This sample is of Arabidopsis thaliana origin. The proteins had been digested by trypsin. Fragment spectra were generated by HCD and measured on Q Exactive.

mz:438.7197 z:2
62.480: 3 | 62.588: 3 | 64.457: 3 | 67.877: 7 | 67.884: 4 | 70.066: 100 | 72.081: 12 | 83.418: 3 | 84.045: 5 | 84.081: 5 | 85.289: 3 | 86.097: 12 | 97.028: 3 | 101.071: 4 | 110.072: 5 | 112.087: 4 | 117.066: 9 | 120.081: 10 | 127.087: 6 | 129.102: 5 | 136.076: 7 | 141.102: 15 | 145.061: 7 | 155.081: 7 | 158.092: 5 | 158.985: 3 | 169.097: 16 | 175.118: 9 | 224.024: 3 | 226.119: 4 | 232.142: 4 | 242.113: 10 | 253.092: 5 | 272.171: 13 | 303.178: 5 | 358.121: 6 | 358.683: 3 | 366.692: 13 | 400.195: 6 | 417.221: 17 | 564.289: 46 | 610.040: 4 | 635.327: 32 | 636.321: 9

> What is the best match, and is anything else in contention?
1. SGPAFNAGR (99%)

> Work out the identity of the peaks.
imm. P at 70.066 | imm. R-17 at 112.087 | a2 at 117.066 | imm. F at 120.081 | int(GP-28) at 127.087 | int(PA-28) at 141.102 | b2 at 145.061 | int(GP) at 155.081 | y1-17 at 158.092 | int(PA) at 169.097 | y1 at 175.118 | int(GPA) at 226.119 | y2 at 232.142 | b3 at 242.113 | y3 at 303.178 | y7(2+) at 366.692 | y4-17 at 400.195 | y4 at 417.221 | y5 at 564.289 | y6 at 635.327

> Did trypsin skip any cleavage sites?
No missed cleavages.

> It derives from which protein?
Photosystem I P700 chlorophyll a apoprotein A2 (psaB, P56767), residues 482 to 490 (other genes whose proteins hold it: 1).

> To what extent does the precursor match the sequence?
Since the calculated m/z is 438.7198, the error works out to -0.1 ppm.

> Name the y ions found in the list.
y1, y2, y3, y4, y5, y6 and y7.